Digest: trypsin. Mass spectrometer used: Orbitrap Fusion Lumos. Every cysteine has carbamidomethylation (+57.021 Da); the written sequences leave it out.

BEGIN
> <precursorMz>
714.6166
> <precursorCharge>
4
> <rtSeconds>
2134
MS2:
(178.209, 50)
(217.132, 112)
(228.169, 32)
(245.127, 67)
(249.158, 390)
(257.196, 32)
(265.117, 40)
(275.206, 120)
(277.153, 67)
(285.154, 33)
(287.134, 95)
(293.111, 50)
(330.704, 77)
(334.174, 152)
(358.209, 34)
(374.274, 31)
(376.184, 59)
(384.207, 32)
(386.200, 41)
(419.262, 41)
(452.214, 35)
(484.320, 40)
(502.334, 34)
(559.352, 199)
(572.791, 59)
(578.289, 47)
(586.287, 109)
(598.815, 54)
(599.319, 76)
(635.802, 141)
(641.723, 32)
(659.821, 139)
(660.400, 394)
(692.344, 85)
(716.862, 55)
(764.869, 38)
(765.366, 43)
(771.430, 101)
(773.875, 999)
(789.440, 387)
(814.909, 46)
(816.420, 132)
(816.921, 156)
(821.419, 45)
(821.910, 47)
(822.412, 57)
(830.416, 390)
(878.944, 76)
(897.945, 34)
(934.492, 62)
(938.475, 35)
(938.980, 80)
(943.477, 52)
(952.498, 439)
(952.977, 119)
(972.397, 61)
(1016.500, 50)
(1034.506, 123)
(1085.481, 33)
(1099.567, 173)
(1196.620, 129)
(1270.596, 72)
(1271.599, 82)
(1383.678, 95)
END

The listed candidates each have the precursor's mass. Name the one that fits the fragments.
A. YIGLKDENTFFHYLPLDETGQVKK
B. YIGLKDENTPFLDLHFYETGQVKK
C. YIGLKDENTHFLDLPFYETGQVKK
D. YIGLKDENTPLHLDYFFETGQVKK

Choice C (YIGLKDENTHFLDLPFYETGQVKK). Matched b and y ions by option: 10 for A, 13 for B, 19 for C and 10 for D.

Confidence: 99%
Ions assigned: 217.132 int(PF-CO), 228.169 int(VK), 245.127 int(PF), 249.158 a2, 257.196 y2-H2O, 265.117 int(YE-CO), 275.206 y2, 277.153 b2, 285.154 int(GQV), 287.134 int(TGQ), 293.111 int(YE), 330.704 y6^2, 334.174 b3, 358.209 int(LPF), 374.274 y3, 376.184 int(FLD), 386.200 int(TGQV), 484.320 y4-H2O, 502.334 y4, 559.352 y5, 586.287 b10^2, 598.815 y10^2, 599.319 y10^2 13C, 659.821 b11^2, 660.400 y6, 764.869 b13-H2O^2, 765.366 b13-NH3^2, 771.430 y7-H2O, 773.875 b13^2, 789.440 y7, 821.419 b14-H2O^2, 821.910 b14-NH3^2, 822.412 b14-NH3^2 13C, 830.416 b14^2, 878.944 b15^2, 934.492 y8-H2O, 943.477 b16-H2O^2, 952.498 y8, 1016.500 b9-H2O, 1034.506 b9, 1099.567 y9, 1196.620 y10